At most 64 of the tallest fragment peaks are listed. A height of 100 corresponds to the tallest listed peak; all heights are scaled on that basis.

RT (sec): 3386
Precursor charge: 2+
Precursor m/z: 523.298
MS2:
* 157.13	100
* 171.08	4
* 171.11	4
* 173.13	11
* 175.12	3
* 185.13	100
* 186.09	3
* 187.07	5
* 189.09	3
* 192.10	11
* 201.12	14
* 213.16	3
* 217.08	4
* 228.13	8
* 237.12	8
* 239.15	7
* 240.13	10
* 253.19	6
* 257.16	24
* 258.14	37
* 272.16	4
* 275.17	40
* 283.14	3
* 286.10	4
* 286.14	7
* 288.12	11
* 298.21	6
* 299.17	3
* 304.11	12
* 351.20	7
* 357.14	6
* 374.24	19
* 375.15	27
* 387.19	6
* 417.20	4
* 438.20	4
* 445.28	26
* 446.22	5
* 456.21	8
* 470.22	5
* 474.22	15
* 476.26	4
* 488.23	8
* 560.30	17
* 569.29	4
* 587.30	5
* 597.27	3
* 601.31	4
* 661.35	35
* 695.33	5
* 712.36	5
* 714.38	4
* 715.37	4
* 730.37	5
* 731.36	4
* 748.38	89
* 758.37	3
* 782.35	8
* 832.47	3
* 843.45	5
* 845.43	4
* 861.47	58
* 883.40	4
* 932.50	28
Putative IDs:
  LALSTDAVQK - very strong, 99%
Modifications: none
Elemental formula: C45H80N12O16
Calculated monoisotopic mass: 1044.5815 Da
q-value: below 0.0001
From protein: Leucine--tRNA ligase (leuS, Q5LMY0)
Precursor neutral mass: 1044.581 Da
Residues the ladder does not order: Q9-K10
Assigned peaks:
| m/z | ion |
|---|---|
| 275.17 | y2 |
| 374.24 | y3 |
| 445.28 | y4 |
| 560.30 | y5 |
| 661.35 | y6 |
| 748.38 | y7 |
| 861.47 | y8 |
| 932.50 | y9 |
| 185.13 | b2 |
| 298.21 | b3 |
| 257.16 | y2-H2O |
| 258.14 | y2-NH3 |
| 730.37 | y7-H2O |
| 157.13 | a2 |
| 171.08 | ST-H2O internal |
| 171.11 | AV internal |
| 173.13 | LS-CO internal |
| 187.07 | DA internal |
| 189.09 | ST internal |
| 201.12 | LS internal |
| 217.08 | TD internal |
| 228.13 | VQ internal |
| 272.16 | ALS internal |
| 286.10 | STD-H2O internal |
| 286.14 | DAV internal |
| 288.12 | TDA internal |
| 299.17 | AVQ internal |
| 304.11 | STD internal |
| 375.15 | STDA internal |
| 387.19 | TDAV internal |
| 417.20 | LSTD internal |
Probable co-eluting peptide: YTGQMDFGK (2+), giving y3 351.20, y5 597.27, y7 782.35, y8 883.40

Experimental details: The study's record names Alteromonas macleodii and Ruegeria pomeroyi DSS-3. Recorded for this sample: strain: DSS-3; material: cells; medium: glucose + acetate. Proteins were cut into peptides with trypsin. Acquisition instrument: Orbitrap Fusion.